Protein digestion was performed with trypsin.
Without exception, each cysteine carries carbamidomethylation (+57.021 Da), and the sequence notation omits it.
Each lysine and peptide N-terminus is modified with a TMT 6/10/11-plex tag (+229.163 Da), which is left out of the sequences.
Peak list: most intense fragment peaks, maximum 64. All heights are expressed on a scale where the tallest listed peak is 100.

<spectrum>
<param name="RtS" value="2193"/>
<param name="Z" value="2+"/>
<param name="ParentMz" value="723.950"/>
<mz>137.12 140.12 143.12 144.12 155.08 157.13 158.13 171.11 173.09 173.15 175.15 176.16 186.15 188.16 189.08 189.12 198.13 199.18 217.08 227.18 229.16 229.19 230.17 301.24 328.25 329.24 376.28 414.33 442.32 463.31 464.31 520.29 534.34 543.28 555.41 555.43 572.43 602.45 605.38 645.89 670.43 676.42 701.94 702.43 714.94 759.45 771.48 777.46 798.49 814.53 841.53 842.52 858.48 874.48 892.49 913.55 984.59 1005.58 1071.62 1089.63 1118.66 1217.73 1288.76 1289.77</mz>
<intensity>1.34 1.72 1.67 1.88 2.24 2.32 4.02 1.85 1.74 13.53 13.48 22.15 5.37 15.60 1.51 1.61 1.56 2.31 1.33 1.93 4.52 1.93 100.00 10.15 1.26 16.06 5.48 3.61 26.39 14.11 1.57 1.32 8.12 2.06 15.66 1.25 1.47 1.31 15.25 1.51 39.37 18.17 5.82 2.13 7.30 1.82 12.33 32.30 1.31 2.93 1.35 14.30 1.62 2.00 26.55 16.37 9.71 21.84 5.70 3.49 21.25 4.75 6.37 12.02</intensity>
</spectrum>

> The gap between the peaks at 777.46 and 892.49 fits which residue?
gap=115.03; residue=aspartate (D); residue mass=115.03

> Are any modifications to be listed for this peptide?
No.

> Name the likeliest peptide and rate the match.
#1 VILDTAAASK [99%]

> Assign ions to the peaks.
mz,ion
376.28,y1
463.31,y2
534.34,y3
605.38,y4
676.42,y5
777.46,y6
892.49,y7
1005.58,y8
1118.66,y9
329.24,b1
442.32,b2
555.41,b3
670.43,b4
771.48,b5
842.52,b6
913.55,b7
984.59,b8
1071.62,b9
759.45,y6-H2O
874.48,y7-H2O
301.24,a1
414.33,a2
714.94,precursor-H2O 2+
155.08,TA-H2O internal
173.09,TA internal
199.18,IL-CO internal
217.08,DT internal
227.18,IL internal
230.17,intact tag

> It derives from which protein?
Uncharacterized protein (HaLaN_28027, A0A6A0A9G0, Haematococcus lacustris), residues 173 to 182.